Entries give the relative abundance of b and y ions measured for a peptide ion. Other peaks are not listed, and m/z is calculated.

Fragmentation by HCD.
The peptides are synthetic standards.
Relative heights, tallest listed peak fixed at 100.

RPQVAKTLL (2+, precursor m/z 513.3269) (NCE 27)
132.10 4 y1
245.19 31 y2
254.16 3 b2
340.71 4 b6^2
346.23 8 y3
391.24 34 b7^2
447.78 100 b8^2
474.33 3 y4
481.29 11 b4
545.37 2 y5
552.33 29 b5
680.42 92 b6
781.47 37 b7
869.55 3 y8
894.55 3 b8

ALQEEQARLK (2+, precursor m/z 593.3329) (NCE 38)
147.11 10 y1
185.13 29 b2
260.20 8 y2
308.20 2 y5^2
313.19 14 b3
372.72 2 y6^2
416.30 16 y3
437.24 2 y7^2
442.23 4 b4
487.34 31 y4
501.27 8 y8^2
557.81 6 y9^2
615.39 47 y5
744.44 65 y6
873.48 100 y7
926.47 4 b8
1001.54 58 y8
1114.62 2 y9

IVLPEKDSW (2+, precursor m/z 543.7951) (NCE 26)
205.10 3 y1
213.16 77 b2
326.24 15 b3
381.18 17 y6^2
437.72 36 y7^2
535.25 4 y4
664.29 3 y5
761.35 100 y6
874.43 59 y7
882.49 3 b8
973.50 5 y8

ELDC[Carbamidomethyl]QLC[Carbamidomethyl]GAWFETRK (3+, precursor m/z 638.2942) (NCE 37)
147.11 8 y1
243.13 13 b2
303.21 10 y2
340.69 11 y5^2
358.16 2 b3
404.26 56 y3
433.73 11 y6^2
469.25 3 y7^2
497.76 13 y8^2
533.30 50 y4
577.77 36 y9^2
634.32 16 y10^2
646.25 7 b5
680.37 100 y5
778.36 7 y12^2
835.87 6 y13^2
866.45 97 y6
937.49 24 y7
994.51 85 y8
1154.54 71 y9
1267.63 26 y10

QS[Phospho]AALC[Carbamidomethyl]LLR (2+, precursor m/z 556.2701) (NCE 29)
175.12 24 y1
281.16 2 y4^2
288.20 20 y2
296.06 5 b2
337.70 11 y5^2
367.10 2 b3
373.22 5 y6^2
401.29 27 y3
438.14 4 b4
561.32 100 y4
674.40 66 y5
745.44 34 y6
816.48 20 y7
983.47 7 y8

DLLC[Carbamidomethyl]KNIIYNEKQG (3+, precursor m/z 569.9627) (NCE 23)
204.10 5 y2
229.12 27 b2
288.14 2 y5^2
332.19 8 y3
342.20 7 b3
369.67 26 y6^2
372.69 8 b6^2
426.22 8 y7^2
429.23 30 b7^2
461.24 10 y4
485.77 14 b8^2
502.23 4 b4
567.30 4 b9^2
575.28 34 y5
603.83 5 y10^2
630.33 6 b5
683.84 27 y11^2
688.85 2 b11^2
738.34 100 y6
740.38 46 y12^2
744.37 28 b6
816.92 2 b13^2
851.43 12 y7
857.45 59 b7
970.54 12 b8

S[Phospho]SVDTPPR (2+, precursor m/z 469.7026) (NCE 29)
175.12 7 y1
272.17 5 y2
342.69 1 y6^2
354.11 6 b3
369.22 45 y3
470.27 81 y4
585.30 100 y5
684.37 12 y6
771.40 6 y7